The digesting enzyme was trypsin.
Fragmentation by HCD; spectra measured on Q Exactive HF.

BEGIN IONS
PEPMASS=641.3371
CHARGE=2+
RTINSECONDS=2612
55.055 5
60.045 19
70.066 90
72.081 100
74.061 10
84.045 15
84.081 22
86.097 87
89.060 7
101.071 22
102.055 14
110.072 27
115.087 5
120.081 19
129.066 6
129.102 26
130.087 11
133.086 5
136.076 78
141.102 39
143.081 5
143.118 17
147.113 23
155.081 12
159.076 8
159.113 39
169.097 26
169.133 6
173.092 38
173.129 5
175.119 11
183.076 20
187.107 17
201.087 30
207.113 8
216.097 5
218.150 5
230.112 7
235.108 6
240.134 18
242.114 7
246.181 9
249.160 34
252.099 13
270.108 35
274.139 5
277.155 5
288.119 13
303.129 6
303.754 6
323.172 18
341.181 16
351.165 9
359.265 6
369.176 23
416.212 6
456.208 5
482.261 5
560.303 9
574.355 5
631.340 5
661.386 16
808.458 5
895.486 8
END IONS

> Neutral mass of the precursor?
Computed: 1280.660 Da. Method: (m/z − 1.00728) × 2.

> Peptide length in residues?
Residues: 12.

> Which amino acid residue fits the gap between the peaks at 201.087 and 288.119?
Peak-to-peak difference 87.032; matches serine (S), residue mass 87.032.

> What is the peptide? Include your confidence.
EASVSFSSQIVK
Posterior probability: 0.99
Runners-up: none close

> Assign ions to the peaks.
Imm-S 60.05 | Imm-V 72.08 | Imm-E-H2O 84.05 | Imm-K-NH3 84.08 | Imm-L/I 86.10 | Imm-Q 101.07 | a1 102.06 | Imm-F 120.08 | y1-H2O 129.10 | y1-NH3 130.09 | y1 147.11 | a2 173.09 | b2-H2O 183.08 | b2 201.09 | y2 246.18 | b3-H2O 270.11 | int SVS 274.14 | b3 288.12 | int SSQ 303.13 | y3 359.27 | b4-H2O 369.18 | int SSQI 416.21 | b5-H2O 456.21 | y5 574.36 | y6 661.39 | y7 808.46 | y8 895.49

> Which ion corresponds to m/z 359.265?
The ion y3 accounts for m/z 359.265: the last 3 residues (IVK), charge 1+.

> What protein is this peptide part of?
Protein DltD (R53137_KAKDMLNK_00773, A0ABN9YRA3), residues 41 to 52 (not unique: other genes encoding it, 1).

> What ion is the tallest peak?
That peak, m/z 72.081, is Imm-V: the immonium ion of valine.